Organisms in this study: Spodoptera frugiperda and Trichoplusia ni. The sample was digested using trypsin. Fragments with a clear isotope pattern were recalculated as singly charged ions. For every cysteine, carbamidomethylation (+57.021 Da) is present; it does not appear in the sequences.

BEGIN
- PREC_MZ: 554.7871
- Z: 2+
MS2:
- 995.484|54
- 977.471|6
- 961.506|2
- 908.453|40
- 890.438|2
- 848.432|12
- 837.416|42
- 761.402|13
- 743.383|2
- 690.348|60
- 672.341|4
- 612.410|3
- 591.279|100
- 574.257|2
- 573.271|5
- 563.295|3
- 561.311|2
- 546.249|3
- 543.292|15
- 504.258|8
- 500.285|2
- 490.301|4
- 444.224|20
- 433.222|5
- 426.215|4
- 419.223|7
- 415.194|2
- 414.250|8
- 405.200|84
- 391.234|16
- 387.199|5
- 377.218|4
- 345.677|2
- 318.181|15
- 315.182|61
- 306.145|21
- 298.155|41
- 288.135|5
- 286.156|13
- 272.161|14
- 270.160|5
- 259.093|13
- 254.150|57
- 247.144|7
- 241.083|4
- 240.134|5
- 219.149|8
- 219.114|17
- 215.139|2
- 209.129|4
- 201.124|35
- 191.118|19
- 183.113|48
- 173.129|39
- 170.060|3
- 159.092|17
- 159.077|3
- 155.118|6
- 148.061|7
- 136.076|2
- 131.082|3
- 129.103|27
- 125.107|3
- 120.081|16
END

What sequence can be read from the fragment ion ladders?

The neutral mass is 1107.560 Da for the 2+ precursor at m/z 554.7871.

The y ladder begins at 19.018 (water plus a proton) and is read from the C-terminus:
y1 148.061: +129.043 = E
y3 405.200: +257.139 = a gap that fits E + K, or R + T (order open)
y4 591.279: +186.079 = W
y5 690.348: +99.069 = V
y6 837.416: +147.068 = F
y7 908.453: +71.037 = A
y8 995.484: +87.031 = S
From: last y ion; to: whole peptide (MH+); difference: 113.08 = L/I

b series read N-terminus first; origin at a proton (1.007):
b2 201.124: +200.117 = a gap that fits L/I + S, or T + V (order open)
b3 272.161: +71.037 = A

These singly charged ions give only part of the sequence: LSAFVW[257.139 Da]E. L is written for L/I.

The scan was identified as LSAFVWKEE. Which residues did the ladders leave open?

Gap 257.139 -> KE (257.138)
The peptide's calculated mass is 1107.560 Da.

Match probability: 99%
Identified fragments:
| m/z | ion |
|---|---|
| 591.279 | y4 |
| 405.200 | y3 |
| 315.182 | int(WK) |
| 690.348 | y5 |
| 254.150 | b3-H2O |
| 995.484 | y8 |
| 183.113 | b2-H2O |
| 837.416 | y6 |
| 908.453 | y7 |
| 173.129 | a2 |
| 201.124 | b2 |
| 306.145 | int(SAF) |
| 444.224 | int(WKE) |
| 191.118 | int(AF-CO) |
| 219.114 | int(AF) |
| 159.092 | immonium W |
| 120.081 | immonium F |
| 318.181 | int(AFV) |
| 543.292 | int(VWKE) |
| 272.161 | b3 |
| 286.156 | int(VW) |
| 259.093 | y2-H2O |
| 219.149 | int(FV-CO) |
| 414.250 | int(VWK) |
| 504.258 | int(AFVW) |
| 148.061 | y1 |
| 247.144 | int(FV) |
| 977.471 | y8-H2O |
| 573.271 | y4-H2O |
| 288.135 | int(SAF-H2O) |
| 433.222 | int(FVW) |
| 672.341 | y5-H2O |
| 426.215 | int(WKE-H2O) |
| 131.082 | int(SA-CO) |
| 159.077 | int(SA) |
| 345.677 | y5^2 |
| 890.438 | y7-H2O |
| 500.285 | b5-H2O |
| 574.257 | y4-NH3 |